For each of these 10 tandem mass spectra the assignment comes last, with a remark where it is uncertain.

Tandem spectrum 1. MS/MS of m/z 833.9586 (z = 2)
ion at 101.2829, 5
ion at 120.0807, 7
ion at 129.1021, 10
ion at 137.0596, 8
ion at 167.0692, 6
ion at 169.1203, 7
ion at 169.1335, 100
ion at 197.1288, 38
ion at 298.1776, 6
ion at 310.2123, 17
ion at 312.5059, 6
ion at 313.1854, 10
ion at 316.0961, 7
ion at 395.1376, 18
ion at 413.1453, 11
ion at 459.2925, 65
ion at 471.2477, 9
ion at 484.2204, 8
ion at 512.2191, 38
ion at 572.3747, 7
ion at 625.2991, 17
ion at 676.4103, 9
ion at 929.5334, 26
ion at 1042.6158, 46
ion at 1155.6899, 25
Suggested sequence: C[Pyro-carbamidomethyl]ATPVIIDEILPSKK (more likely than not, 70%)
Assigned peaks: y1-H2O = 129.1021 | int PV-CO = 169.1335 | int PV = 197.1288 | int TPV = 298.1776 | int PVI = 310.2123 | int PSK = 313.1854 | b3 = 316.0961 | b4-H2O = 395.1376 | b4 = 413.1453 | y4 = 459.2925 | int IIDE = 471.2477 | a5 = 484.2204 | b5 = 512.2191 | y5 = 572.3747 | b6 = 625.2991 | y12 2+ = 676.4103 | y8 = 929.5334 | y9 = 1042.6158 | y10 = 1155.6899

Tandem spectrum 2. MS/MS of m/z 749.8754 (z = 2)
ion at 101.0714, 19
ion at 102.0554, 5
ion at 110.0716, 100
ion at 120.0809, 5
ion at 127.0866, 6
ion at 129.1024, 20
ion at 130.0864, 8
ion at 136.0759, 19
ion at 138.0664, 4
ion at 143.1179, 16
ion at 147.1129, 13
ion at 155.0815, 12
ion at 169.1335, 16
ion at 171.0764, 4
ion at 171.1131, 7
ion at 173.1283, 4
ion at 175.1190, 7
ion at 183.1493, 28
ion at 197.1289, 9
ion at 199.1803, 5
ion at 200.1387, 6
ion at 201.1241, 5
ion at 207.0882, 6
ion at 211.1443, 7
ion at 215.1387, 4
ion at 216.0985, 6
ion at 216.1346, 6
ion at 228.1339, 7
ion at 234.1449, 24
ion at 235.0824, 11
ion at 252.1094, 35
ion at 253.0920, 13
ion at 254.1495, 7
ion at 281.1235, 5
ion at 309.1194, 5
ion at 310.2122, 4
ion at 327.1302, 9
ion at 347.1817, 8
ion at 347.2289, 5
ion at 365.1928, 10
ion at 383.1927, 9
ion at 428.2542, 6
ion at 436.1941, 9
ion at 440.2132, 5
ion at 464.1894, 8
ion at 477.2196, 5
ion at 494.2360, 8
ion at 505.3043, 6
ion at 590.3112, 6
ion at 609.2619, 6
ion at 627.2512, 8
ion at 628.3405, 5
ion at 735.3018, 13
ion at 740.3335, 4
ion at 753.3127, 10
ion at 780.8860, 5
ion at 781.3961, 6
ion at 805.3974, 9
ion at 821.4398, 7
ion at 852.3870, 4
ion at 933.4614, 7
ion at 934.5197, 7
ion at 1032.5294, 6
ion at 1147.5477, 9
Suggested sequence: LTHDVQSQLNMGR (almost certain, 98%)
PTMs: none
Theoretical neutral mass: 1497.7358 Da
Explained intensity: 28%
Assigned peaks: immonium Q = 101.0714 | immonium H = 110.0716 | y1 = 175.1190 | b2-H2O = 197.1289 | b2 = 215.1387 | y4 = 477.2196 | y5 = 590.3112 | b7 = 781.3961 | y7 = 805.3974 | y8 = 933.4614 | y9 = 1032.5294 | y10 = 1147.5477

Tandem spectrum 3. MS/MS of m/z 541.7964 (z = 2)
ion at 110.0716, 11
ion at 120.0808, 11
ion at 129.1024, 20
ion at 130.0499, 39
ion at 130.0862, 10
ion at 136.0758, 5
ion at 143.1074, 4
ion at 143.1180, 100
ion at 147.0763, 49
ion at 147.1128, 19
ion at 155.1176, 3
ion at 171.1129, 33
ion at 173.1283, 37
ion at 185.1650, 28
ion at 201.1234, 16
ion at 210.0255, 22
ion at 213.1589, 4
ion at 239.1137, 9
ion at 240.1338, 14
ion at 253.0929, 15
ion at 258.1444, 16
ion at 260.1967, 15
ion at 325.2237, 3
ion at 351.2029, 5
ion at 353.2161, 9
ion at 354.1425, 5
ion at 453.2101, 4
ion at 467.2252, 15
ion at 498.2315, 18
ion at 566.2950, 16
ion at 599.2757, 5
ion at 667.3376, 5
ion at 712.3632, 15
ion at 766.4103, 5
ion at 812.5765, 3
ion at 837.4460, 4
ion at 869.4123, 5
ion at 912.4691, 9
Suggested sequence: GLSILTHDVQ (almost certain, 99%)
PTMs: none
Theoretical neutral mass: 1081.5768 Da
Explained intensity: 70%
Assigned peaks: immonium H = 110.0716 | y1-NH3 = 130.0499 | a2 = 143.1180 | y1 = 147.0763 | b2 = 171.1129 | int LS-CO = 173.1283 | int LS = 201.1234 | int TH = 239.1137 | b3-H2O = 240.1338 | int HD = 253.0929 | b3 = 258.1444 | b4-H2O = 353.2161 | int THD = 354.1425 | int THDV = 453.2101 | int LTHD = 467.2252 | y4 = 498.2315 | y5 = 599.2757 | y6 = 712.3632 | b8 = 837.4460 | y8 = 912.4691

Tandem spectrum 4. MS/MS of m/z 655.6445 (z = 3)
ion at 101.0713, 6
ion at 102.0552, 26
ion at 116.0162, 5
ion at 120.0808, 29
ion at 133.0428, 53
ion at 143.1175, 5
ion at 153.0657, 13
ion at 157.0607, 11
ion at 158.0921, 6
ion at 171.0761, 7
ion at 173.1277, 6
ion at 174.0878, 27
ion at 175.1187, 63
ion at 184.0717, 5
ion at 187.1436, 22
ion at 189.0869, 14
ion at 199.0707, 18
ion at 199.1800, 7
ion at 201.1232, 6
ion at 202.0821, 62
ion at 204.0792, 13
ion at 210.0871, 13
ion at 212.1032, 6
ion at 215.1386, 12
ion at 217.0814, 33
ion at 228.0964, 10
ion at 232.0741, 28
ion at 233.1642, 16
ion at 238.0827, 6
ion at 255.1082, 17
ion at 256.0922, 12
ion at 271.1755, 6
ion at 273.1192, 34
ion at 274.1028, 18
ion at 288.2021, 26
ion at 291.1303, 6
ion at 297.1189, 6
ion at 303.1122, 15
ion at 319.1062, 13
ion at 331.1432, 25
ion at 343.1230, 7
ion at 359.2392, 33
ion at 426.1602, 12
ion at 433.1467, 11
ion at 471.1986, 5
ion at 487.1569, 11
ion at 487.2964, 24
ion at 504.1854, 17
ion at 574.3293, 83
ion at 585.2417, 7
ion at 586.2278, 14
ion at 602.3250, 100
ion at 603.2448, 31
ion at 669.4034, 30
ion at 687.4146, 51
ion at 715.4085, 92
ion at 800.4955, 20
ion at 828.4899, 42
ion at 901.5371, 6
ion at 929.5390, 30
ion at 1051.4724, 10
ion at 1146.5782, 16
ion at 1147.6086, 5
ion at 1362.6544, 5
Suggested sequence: NSAC[Carbamidomethyl]AVSEGC[Carbamidomethyl]T[Formyl]LLSQALR (about even, 50%) or NSAC[Carbamidomethyl]AVSEGC[Carbamidomethyl]TLLS[Formyl]QALR (less likely, 35%)
The fragments leave the site open.
Assigned peaks, taking the likeliest candidate: immonium Q = 101.0713 | immonium E = 102.0552 | immonium C(cam) = 133.0428 | y1-NH3 = 158.0921 | int LS-CO = 173.1277 | a2 = 174.0878 | y1 = 175.1187 | b2-H2O = 184.0717 | int SE-CO = 189.0869 | int SE-H2O = 199.0707 | int LS = 201.1232 | b2 = 202.0821 | int AC[Carbamidomethyl]-CO = 204.0792 | int SE = 217.0814 | int AC[Carbamidomethyl] = 232.0741 | b3-H2O = 255.1082 | b3-NH3 = 256.0922 | y2-NH3 = 271.1755 | b3 = 273.1192 | int SEG = 274.1028 | y2 = 288.2021 | int AC[Carbamidomethyl]A = 303.1122 | int SAC[Carbamidomethyl] = 319.1062 | int C[Carbamidomethyl]AV = 331.1432 | y3 = 359.2392 | b4 = 433.1467 | b5-NH3 = 487.1569 | y4 = 487.2964 | b5 = 504.1854 | y5 = 574.3293 | b6-H2O = 585.2417 | b6-NH3 = 586.2278 | y6-H2O = 669.4034 | y6 = 687.4146 | y7 = 800.4955 | y8 = 929.5390 | y10 = 1146.5782 | y12 = 1362.6544

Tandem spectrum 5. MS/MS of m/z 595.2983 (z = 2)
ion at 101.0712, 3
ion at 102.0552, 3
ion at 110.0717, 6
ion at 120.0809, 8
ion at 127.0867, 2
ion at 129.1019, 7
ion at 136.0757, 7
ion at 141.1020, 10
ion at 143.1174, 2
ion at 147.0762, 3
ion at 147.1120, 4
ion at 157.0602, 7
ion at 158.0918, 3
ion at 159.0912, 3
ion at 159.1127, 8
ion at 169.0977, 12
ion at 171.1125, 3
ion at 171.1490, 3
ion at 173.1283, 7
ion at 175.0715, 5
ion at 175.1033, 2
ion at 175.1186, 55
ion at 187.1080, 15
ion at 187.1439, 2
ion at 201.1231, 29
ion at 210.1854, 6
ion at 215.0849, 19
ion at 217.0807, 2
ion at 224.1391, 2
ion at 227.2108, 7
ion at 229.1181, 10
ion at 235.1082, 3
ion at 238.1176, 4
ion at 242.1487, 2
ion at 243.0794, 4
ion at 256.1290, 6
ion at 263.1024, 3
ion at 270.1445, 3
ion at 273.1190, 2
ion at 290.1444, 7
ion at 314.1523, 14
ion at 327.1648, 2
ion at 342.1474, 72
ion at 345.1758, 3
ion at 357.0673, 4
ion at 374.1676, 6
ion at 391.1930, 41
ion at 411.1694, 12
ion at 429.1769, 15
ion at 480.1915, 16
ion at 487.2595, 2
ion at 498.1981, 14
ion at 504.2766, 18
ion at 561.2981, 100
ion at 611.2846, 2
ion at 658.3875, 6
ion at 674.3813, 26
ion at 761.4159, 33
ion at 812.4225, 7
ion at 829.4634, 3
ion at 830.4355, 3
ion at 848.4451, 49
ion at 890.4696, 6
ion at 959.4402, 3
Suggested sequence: C[Pyro-carbamidomethyl]VVSSLGITDR (more likely than not, 75%)
Assigned peaks: int LG-CO = 143.1174 | int SS-CO = 147.0762 | int SS-H2O = 157.0602 | y1-NH3 = 158.0918 | int VS-CO = 159.1127 | int VS-H2O = 169.0977 | int LG = 171.1125 | int SL-CO = 173.1283 | int SS = 175.0715 | y1 = 175.1186 | int VS = 187.1080 | int SL = 201.1231 | a2 = 215.0849 | int TD = 217.0807 | b2 = 243.0794 | y2-NH3 = 273.1190 | y2 = 290.1444 | a3 = 314.1523 | b3 = 342.1474 | int SSLG = 345.1758 | y3-NH3 = 374.1676 | y3 = 391.1930 | b4-H2O = 411.1694 | b4 = 429.1769 | b5-H2O = 498.1981 | y4 = 504.2766 | y5 = 561.2981 | b6-H2O = 611.2846 | y6 = 674.3813 | y7 = 761.4159 | y8-H2O = 830.4355 | y8 = 848.4451

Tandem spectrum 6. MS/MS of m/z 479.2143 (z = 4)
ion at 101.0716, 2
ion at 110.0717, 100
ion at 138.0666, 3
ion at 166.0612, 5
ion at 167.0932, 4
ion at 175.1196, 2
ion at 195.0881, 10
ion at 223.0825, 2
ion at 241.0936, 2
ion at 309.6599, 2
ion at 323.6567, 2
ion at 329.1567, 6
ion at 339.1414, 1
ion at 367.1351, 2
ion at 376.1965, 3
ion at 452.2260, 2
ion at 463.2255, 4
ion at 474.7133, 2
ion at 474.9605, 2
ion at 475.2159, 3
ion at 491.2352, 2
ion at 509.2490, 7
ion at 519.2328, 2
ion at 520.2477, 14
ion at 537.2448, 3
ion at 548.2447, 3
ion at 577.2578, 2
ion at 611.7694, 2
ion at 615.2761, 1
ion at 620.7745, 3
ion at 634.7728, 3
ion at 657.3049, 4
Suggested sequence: HGSGLGHS[Formyl]SSHGQHGSGSGR (more likely than not, 65%) or HGSGLGHSSS[Formyl]HGQHGSGSGR (less likely, 5%) or HGSGLGHSS[Formyl]SHGQHGSGSGR (less likely, 5%) or [Formyl]-HGSGLGHSSSHGQHGSGSGR (less likely, 5%)
The fragments leave the site open.
Assigned peaks, taking the likeliest candidate: immonium Q = 101.0716 | immonium H = 110.0717 | a2 = 167.0932 | y1 = 175.1196 | b2 = 195.0881 | b7 2+ = 323.6567 | y7 2+ = 329.1567 | b4 = 339.1414 | y4 = 376.1965 | b5 = 452.2260 | y5 = 463.2255 | precursor-H2O 4+ = 474.7133 | precursor-NH3 4+ = 474.9605 | precursor-NH3 4+ 13C = 475.2159 | b6-H2O = 491.2352 | b6 = 509.2490 | y6 = 520.2477 | y12 2+ = 577.2578 | y13 2+ = 634.7728 | y7 = 657.3049

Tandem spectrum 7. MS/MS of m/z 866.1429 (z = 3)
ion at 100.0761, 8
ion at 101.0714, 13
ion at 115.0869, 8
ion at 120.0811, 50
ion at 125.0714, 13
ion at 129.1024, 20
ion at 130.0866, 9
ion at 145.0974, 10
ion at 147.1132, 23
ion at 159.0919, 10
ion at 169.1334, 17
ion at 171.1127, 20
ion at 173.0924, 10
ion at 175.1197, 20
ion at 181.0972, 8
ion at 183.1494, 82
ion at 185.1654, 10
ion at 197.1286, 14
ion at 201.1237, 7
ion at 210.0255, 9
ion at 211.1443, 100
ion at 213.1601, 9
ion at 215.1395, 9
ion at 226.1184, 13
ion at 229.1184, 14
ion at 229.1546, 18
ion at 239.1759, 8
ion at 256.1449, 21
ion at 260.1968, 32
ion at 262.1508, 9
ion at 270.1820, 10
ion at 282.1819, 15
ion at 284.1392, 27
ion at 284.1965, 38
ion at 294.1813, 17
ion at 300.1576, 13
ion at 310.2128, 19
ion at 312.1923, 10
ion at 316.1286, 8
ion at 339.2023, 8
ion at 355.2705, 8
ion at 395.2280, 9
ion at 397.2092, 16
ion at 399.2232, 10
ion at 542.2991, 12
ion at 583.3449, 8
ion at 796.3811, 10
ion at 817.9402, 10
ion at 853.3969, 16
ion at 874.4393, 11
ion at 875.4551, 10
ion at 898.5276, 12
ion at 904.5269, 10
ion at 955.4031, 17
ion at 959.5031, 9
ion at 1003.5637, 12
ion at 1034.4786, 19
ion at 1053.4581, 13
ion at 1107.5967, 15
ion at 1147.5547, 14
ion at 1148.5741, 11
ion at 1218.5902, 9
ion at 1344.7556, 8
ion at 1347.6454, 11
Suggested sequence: ATPLADMTPQLLLEVSQGLSRN[Deamidated]LK (more likely than not, 70%) or ATPLADMTPQLLLEVSQ[Deamidated]GLSRNLK (less likely, 10%)
The fragments leave the site open.
Assigned peaks, taking the likeliest candidate: immonium Q = 101.0714 | y1-H2O = 129.1024 | y1-NH3 = 130.0866 | a2 = 145.0974 | y1 = 147.1132 | b2 = 173.0924 | y2 = 260.1968 | y16 2+ = 898.5276 | y9 = 1003.5637 | y20 2+ = 1107.5967 | y12 = 1344.7556

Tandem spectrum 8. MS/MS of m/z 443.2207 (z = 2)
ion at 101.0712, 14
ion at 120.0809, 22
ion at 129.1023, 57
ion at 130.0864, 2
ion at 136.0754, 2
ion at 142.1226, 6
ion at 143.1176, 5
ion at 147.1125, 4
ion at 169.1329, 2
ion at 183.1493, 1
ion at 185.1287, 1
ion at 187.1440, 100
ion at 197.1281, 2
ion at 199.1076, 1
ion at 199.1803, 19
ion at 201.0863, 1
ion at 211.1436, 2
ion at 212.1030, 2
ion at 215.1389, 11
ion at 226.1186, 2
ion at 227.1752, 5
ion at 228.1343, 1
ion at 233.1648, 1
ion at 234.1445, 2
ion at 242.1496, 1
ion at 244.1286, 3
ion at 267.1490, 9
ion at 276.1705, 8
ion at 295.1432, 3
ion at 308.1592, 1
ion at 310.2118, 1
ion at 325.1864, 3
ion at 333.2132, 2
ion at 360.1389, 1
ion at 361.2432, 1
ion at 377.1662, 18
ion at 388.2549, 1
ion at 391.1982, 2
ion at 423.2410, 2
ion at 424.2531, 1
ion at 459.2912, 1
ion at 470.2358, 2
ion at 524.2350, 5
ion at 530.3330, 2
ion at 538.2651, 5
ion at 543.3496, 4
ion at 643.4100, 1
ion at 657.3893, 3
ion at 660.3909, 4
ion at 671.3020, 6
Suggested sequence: TIFFKDD (highly likely, 90%)
PTMs: none
Theoretical neutral mass: 884.4280 Da
Explained intensity: 55%
Assigned peaks: immonium F = 120.0809 | a2 = 187.1440 | b2-H2O = 197.1281 | b2 = 215.1389 | int KD = 244.1286 | int FF-CO = 267.1490 | int FK = 276.1705 | int FF = 295.1432 | y3-NH3 = 360.1389 | y3 = 377.1662 | int FKD = 391.1982 | int FFK = 423.2410 | y4 = 524.2350 | int FFKD = 538.2651 | y5 = 671.3020

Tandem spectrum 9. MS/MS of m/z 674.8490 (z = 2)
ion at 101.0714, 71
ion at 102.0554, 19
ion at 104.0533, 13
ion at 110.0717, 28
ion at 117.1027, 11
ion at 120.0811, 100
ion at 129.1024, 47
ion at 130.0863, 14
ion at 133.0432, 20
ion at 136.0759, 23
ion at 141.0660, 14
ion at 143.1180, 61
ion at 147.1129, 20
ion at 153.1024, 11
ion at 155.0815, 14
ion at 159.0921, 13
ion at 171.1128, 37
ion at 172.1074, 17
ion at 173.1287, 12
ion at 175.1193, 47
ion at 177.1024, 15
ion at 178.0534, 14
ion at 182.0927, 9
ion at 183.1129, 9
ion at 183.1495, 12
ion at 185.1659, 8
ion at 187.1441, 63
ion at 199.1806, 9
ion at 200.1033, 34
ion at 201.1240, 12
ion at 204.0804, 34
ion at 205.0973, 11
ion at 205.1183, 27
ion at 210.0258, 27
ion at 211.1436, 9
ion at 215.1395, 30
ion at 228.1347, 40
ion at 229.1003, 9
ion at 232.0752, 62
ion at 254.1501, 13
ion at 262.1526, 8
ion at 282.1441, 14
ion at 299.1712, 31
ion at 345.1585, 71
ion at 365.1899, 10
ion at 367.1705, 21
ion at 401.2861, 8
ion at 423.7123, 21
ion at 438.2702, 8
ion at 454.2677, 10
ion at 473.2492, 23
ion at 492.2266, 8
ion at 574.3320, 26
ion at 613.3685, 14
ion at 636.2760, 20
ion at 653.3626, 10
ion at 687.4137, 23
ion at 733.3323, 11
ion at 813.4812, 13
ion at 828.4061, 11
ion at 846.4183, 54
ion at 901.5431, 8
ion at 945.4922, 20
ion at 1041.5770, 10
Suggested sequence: C[Carbamidomethyl]ALFSGPLVQAVS (almost certain, 99%)
PTMs: carbamidomethylation on C1
Theoretical neutral mass: 1347.6857 Da
Explained intensity: 37%
Assigned peaks: immonium Q = 101.0714 | immonium F = 120.0811 | a1 = 133.0432 | a2 = 204.0804 | y2 = 205.1183 | b2 = 232.0752 | int VQA = 299.1712 | b3 = 345.1585 | int PLVQ = 438.2702 | b4 = 492.2266 | b6 = 636.2760 | b7 = 733.3323 | b8-H2O = 828.4061 | b8 = 846.4183 | b9 = 945.4922

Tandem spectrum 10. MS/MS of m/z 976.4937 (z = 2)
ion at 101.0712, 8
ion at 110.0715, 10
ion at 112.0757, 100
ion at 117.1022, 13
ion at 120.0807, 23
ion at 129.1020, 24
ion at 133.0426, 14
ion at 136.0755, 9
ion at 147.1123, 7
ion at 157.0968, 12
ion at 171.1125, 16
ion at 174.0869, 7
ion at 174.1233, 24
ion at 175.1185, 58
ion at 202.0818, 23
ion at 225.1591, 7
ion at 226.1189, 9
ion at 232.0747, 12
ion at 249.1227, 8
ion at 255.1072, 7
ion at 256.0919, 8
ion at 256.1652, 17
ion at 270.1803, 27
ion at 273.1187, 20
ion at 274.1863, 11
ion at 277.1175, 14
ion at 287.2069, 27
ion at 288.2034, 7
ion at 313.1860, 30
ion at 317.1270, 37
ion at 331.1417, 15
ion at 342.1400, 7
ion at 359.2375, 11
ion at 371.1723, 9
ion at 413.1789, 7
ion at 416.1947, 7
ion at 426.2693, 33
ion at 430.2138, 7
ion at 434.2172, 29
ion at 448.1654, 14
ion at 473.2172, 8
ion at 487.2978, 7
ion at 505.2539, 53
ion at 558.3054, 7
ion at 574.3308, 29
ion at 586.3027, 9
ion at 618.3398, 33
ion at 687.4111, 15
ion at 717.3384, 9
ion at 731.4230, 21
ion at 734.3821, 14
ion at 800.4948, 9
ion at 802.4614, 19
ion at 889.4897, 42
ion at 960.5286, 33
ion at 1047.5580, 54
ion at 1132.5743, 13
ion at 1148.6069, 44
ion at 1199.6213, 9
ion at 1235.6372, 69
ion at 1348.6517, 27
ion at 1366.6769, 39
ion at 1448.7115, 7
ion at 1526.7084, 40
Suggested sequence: LGVK[Formyl]C[Carbamidomethyl]MSTSASALLAC[Carbamidomethyl]VR (highly likely, 90%)
PTMs: formylation on K4, carbamidomethylation on C5 and carbamidomethylation on C16
Theoretical neutral mass: 1950.9689 Da
Explained intensity: 63%
Assigned peaks: int GV-CO = 129.1020 | immonium C(cam) = 133.0426 | int GV = 157.0968 | b2 = 171.1125 | y1 = 175.1185 | int AC[Carbamidomethyl] = 232.0747 | int VK[Formyl] = 256.1652 | b3 = 270.1803 | y2 = 274.1863 | int GVK[Formyl] = 313.1860 | int K[Formyl]C[Carbamidomethyl] = 317.1270 | int AC[Carbamidomethyl]V = 331.1417 | int VK[Formyl]C[Carbamidomethyl] = 416.1947 | b4 = 426.2693 | y3 = 434.2172 | int K[Formyl]C[Carbamidomethyl]M = 448.1654 | int GVK[Formyl]C[Carbamidomethyl] = 473.2172 | y4 = 505.2539 | a5 = 558.3054 | b5 = 586.3027 | y5 = 618.3398 | b6 = 717.3384 | y6 = 731.4230 | y7 = 802.4614 | y8 = 889.4897 | y9 = 960.5286 | y10 = 1047.5580 | y11 = 1148.6069 | y12 = 1235.6372 | y13 = 1366.6769 | y14 = 1526.7084

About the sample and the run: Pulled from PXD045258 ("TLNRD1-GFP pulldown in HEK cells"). Organism(s): Homo sapiens. Recorded for this sample: strain: HEK293T; material: cell lysate; genotype: transient expression of GFP-TLNRD1; treatment: GFP-TLNRD1 bait; medium: DMEM with 10% fetal bovine serum; extract: GFP-Trap pulldown. enzyme=trypsin. The instrument was Orbitrap Fusion Lumos, and the fragmentation method was HCD.